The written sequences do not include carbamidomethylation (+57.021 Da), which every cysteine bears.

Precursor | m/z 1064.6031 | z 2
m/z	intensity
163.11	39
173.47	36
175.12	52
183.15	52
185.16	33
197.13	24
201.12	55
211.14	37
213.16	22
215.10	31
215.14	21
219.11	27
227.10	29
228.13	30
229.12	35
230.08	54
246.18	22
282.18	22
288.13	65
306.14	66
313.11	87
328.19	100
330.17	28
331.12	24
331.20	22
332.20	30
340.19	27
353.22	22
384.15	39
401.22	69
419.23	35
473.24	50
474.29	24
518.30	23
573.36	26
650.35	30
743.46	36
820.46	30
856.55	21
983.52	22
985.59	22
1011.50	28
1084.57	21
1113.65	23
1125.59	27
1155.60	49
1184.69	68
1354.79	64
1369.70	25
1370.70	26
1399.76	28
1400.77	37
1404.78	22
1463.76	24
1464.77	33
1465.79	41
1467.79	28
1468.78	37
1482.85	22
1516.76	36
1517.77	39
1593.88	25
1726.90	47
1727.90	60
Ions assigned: {"internal IVD": 328.19, "b4-H2O": 401.22, "y11": 1184.69, "b3": 306.14, "b3-H2O": 288.13, "y13": 1354.79, "y7": 743.46, "b4": 419.23, "b2": 219.11, "y5": 573.36, "y15-NH3": 1593.88, "y4": 474.29, "y10": 1113.65, "b5": 518.30, "y9": 985.59, "y2": 246.18, "y14": 1482.85, "y8": 856.55}
Top candidate: AFSLVQQGIAQELGIVDIVK, probability 99%
Elemental formula: C97H162N24O29; Theoretical neutral mass: 2127.1940 Da; Matched intensity: 32%; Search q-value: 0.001; Observed mass: 2127.192 Da; Specificity: one end was not made by the enzyme; Stretches of unproven order: A1-F2, G8-I9, G14-I15, D17-I18, V19-K20

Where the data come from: Digestion enzyme: trypsin. The fragmentation method was HCD, and the measurements were made on Orbitrap Fusion.